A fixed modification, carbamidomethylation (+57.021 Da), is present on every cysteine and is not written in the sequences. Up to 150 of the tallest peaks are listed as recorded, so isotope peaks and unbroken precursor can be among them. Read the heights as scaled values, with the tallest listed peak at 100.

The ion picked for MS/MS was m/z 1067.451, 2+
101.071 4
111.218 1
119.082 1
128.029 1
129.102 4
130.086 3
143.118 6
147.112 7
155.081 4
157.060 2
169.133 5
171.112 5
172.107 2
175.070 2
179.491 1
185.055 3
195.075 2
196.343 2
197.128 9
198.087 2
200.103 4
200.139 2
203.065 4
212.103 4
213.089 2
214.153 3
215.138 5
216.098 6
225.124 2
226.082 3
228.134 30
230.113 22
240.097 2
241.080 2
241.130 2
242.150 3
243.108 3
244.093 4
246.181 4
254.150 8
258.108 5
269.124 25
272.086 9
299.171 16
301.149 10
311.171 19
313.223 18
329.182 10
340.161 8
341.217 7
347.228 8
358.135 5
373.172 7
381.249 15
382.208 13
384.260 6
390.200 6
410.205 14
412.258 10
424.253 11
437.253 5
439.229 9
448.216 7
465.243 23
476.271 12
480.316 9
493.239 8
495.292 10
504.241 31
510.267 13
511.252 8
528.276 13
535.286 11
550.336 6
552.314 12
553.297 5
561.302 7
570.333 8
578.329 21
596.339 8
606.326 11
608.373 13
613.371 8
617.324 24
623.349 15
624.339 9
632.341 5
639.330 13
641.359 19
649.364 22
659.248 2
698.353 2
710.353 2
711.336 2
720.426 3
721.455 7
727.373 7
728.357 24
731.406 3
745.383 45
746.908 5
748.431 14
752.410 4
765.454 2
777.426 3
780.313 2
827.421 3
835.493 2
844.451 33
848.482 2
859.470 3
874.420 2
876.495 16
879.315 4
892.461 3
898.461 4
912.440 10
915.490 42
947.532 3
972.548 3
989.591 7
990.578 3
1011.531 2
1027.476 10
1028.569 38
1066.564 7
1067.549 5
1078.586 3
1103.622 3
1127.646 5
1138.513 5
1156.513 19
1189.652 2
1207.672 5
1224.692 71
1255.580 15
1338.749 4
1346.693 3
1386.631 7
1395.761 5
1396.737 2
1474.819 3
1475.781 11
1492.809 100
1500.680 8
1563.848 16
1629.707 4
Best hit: DSSSQENMVEDCLYETVK
Match confidence: 0.90
Calculated monoisotopic mass: 2132.8878 Da
Measured neutral mass: 2132.887 Da
Order not fixed by the main ion series: D1-S2, S3-Q5
Ions assigned: y1 147.112; y2 246.181; y3 347.228; y4 476.271; y5 639.330; y6 752.410; y7 912.440; y8 1027.476; y9 1156.513; y10 1255.580; y11 1386.631; y12 1500.680; y13 1629.707; b2 203.065; b8 879.315; y1-H2O 129.102; y1-NH3 130.086; y9-H2O 1138.513; b2-H2O 185.055; b3-H2O 272.086; a2 175.070; immonium Q 101.071

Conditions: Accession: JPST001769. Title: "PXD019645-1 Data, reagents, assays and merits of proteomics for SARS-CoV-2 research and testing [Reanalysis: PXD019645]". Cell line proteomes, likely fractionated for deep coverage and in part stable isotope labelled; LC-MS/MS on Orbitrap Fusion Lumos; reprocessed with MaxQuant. The protease used was trypsin. Instrument for these spectra: Orbitrap Fusion Lumos.